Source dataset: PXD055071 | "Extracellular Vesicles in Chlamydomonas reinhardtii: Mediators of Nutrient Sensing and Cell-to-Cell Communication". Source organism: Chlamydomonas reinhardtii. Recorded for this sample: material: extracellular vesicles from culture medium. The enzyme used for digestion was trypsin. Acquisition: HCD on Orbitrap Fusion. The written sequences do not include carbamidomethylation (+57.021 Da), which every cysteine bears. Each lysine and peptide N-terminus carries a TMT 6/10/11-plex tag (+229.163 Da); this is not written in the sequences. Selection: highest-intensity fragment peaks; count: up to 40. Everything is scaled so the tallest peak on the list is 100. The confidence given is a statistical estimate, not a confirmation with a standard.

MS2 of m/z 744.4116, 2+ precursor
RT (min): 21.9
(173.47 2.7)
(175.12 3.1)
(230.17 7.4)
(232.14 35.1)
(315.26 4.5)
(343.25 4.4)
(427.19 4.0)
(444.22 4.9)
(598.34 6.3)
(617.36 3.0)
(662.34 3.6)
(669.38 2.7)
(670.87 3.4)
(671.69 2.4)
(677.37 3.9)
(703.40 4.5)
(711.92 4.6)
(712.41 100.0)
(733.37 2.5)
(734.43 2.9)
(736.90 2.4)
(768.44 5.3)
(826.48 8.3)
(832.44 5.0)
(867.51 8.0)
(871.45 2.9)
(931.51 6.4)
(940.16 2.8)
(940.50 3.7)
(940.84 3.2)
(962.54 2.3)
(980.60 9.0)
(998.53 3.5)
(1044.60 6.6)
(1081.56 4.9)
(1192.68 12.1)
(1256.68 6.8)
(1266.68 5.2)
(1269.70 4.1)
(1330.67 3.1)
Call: LM(+15.99)GDAVVLPN(+0.98)GR
P(correct): 99%
Error: +4.7 ppm
Bond coverage: 9 of 11
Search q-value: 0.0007
Protein: FAS1 domain-containing protein (CHLRE_16g693950v5, A0A2K3CSC7)
Organism: Chlamydomonas reinhardtii
Residues whose order the peaks leave open: G3-D4, P9-N10
Fragment matches: 712.41 precursor-CH4SO 2+; 232.14 y2; 1192.68 b10-CH4SO; 980.60 b8-CH4SO; 826.48 y8; 867.51 b7-CH4SO; 230.17 whole tag; 1256.68 b10; 1044.60 b8; 931.51 b7; 598.34 b4-CH4SO; 768.44 b6-CH4SO; 832.44 b6; 444.22 y4; 1081.56 y11-CH4SO; 315.26 a1; 343.25 b1; 427.19 y4-NH3; 662.34 b4; 998.53 y10; 175.12 y1; 669.38 b5-CH4SO; 733.37 b5